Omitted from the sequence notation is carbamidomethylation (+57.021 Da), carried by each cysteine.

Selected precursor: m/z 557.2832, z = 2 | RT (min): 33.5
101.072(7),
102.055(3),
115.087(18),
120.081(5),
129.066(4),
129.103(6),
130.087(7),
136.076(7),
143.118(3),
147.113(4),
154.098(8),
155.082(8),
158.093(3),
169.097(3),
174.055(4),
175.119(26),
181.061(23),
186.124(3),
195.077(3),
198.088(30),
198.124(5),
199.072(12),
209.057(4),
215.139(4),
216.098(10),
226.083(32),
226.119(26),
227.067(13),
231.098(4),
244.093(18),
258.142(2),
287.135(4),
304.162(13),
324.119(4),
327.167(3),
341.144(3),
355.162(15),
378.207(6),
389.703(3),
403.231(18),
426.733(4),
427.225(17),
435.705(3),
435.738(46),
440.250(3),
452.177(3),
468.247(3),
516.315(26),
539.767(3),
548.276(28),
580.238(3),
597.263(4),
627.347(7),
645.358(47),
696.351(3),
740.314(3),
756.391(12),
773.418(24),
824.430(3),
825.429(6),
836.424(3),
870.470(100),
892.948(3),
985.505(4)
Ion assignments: 101.072 is a1, 102.055 is E immonium, 158.093 is y1-NH3, 175.119 is y1, 198.124 is PQ-CO internal, 216.098 is a2, 226.083 is b2-H2O, 226.119 is PQ internal, 227.067 is b2-NH3, 244.093 is b2, 287.135 is y2-NH3, 304.162 is y2, 324.119 is b3-NH3, 341.144 is b3, 355.162 is PQE internal, 378.207 is y6-H2O(2+), 403.231 is y3, 426.733 is y7-H2O(2+), 427.225 is y7-NH3(2+), 435.738 is y7(2+), 452.177 is b4-NH3, 468.247 is PQEL internal, 516.315 is y4, 548.276 is precursor-H2O(2+), 580.238 is b5-H2O, 627.347 is y5-H2O, 645.358 is y5, 756.391 is y6-NH3, 773.418 is y6, 870.470 is y7, 985.505 is y8
Best candidate: QDPQELVER
Confidence: near certain
Next best: n/a
Modifications: none | Monoisotopic mass: 1112.5462 Da | Precursor mass error: +5.1 ppm | Backbone bonds with an ion: 8 of 8 | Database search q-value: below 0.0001 | Measured neutral mass: 1112.552 Da | Order taken from the database: none

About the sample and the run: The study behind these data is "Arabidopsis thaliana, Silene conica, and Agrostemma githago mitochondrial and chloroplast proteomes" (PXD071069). Percoll-gradient chloroplasts from rosette leaves; lysis with PreOmics iST buffer, S-trap trypsin digestion; nanoLC (EASY-nLC 1200, Aurora 25 cm C18, 160 min gradient) on Q Exactive HF, positive ESI, data-dependent top-12 MS/MS; label-free quantification. Digest: trypsin. Which instrument and fragmentation? Q Exactive HF and HCD.